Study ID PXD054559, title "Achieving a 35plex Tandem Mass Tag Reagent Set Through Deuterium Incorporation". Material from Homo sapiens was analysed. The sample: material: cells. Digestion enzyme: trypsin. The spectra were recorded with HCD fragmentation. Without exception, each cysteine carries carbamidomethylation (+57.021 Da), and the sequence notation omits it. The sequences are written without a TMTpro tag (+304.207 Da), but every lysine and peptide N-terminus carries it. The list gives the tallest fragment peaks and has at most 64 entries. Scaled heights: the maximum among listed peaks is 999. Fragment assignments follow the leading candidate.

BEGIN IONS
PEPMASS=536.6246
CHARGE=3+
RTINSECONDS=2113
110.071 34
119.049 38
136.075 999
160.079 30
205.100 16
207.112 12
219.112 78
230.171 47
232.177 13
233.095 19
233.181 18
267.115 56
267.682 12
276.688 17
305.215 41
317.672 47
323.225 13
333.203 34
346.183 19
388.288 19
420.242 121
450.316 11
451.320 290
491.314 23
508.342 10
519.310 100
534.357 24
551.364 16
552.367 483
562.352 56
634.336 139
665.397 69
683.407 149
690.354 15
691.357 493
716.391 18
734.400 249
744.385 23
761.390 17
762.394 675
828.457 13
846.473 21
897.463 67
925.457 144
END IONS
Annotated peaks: 451.320 y1 +K; 552.367 y2 +T; 276.688 y2 2+; 683.407 y3 +M; 846.473 y4 +Y; 420.242 b1 +D; 519.310 b2 +V; 634.336 b3 +D; 691.357 b4 +G; 762.394 b5 +A; 925.457 b6 +Y; 534.357 y2-H2O; 267.682 y2-H2O 2+; 665.397 y3-H2O; 333.203 y3-H2O 2+; 828.457 y4-H2O; 744.385 b5-H2O; 491.314 a2; 734.400 a5; 897.463 a6; 205.100 internal-MT-CO; 233.095 internal-MT; 136.075 imm Y; 305.215 whole tag
Call: DVDGAYMTK
Estimated confidence: 0.99
Mods: only the fixed ones | Formula: C58[13C]14H116N12[15N]4O22S | Monoisotopic mass: 1606.8522 Da | Error: -0.1 ppm | Explained intensity: 88% | Cleavages seen: 8 of 8 | Protein's organism: Homo sapiens | Observed mass: 1606.852 Da | Stretches of unproven order: none